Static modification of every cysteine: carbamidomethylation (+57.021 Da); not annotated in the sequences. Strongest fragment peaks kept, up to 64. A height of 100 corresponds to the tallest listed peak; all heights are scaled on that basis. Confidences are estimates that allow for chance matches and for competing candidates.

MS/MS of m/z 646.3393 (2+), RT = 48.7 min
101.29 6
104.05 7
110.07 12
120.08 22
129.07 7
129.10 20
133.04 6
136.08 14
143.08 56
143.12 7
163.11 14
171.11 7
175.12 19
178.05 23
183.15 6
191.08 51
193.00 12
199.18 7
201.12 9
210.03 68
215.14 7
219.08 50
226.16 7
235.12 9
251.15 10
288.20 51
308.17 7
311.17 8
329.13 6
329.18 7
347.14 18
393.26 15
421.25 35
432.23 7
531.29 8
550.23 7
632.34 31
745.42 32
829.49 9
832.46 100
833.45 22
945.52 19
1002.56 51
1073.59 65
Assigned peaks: y1 +R (175.12); y2 +L (288.20); y4 +QD (531.29); y5 +T (632.34); y6 +L (745.42); y7 +S (832.46); y9 +GL (1002.56); y10 +A (1073.59); b2 +SM (219.08); b4 +AG (347.14); b4-18 (329.13); a2 (191.08); int AG (129.07); int GL-28 (143.12); int GL (171.11); int LS (201.12); int LT (215.14); int AGLS (329.18); imm M (104.05)
Best candidate: SMAGLSLTQDLR (0.99)
Elemental formula: C53H94N16O19S | Mass error: +3.0 ppm | Share of listed intensity explained: 56% | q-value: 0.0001 | Neutral mass: 1290.664 Da

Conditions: Digest: trypsin. Instrument: Q Exactive; fragmentation: HCD.